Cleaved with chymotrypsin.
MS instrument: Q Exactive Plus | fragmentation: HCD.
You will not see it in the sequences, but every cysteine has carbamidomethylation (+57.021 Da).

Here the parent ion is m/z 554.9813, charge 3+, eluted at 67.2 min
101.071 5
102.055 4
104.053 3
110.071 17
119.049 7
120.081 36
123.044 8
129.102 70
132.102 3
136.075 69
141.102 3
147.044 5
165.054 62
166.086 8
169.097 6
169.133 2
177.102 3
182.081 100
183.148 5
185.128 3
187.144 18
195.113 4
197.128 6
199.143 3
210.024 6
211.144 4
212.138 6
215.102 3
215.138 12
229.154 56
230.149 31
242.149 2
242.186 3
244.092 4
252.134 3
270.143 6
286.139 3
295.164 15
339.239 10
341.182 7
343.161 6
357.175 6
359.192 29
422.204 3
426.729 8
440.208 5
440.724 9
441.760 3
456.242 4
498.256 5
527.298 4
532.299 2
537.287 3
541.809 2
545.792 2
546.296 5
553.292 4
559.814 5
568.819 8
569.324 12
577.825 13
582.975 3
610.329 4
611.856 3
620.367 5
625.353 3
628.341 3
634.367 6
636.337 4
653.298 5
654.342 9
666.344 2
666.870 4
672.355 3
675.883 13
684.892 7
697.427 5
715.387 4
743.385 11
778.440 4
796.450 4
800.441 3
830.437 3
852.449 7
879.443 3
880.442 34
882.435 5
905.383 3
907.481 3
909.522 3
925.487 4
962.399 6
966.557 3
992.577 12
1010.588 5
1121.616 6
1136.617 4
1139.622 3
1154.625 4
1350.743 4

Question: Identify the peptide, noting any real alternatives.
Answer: TKEPLKPATSTITLY
Posterior probability: 99%
Other candidates: none found

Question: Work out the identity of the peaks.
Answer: 102.055 -> E immonium, 136.075 -> Y immonium, 182.081 -> y1, 212.138 -> b2-H2O, 230.149 -> b2, 252.134 -> PAT-H2O internal, 270.143 -> PAT internal, 295.164 -> y2, 339.239 -> PLK internal, 341.182 -> b3-H2O, 357.175 -> PATS internal, 359.192 -> b3, 456.242 -> b4, 527.298 -> b10(2+), 568.819 -> b11-H2O(2+), 569.324 -> b5, 577.825 -> b11(2+), 625.353 -> b12-H2O(2+), 634.367 -> b12(2+), 675.883 -> b13-H2O(2+), 684.892 -> b13(2+), 697.427 -> b6, 966.557 -> b9, 1136.617 -> b11-H2O, 1154.625 -> b11, 1350.743 -> b13-H2O

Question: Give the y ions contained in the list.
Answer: y1 and y2.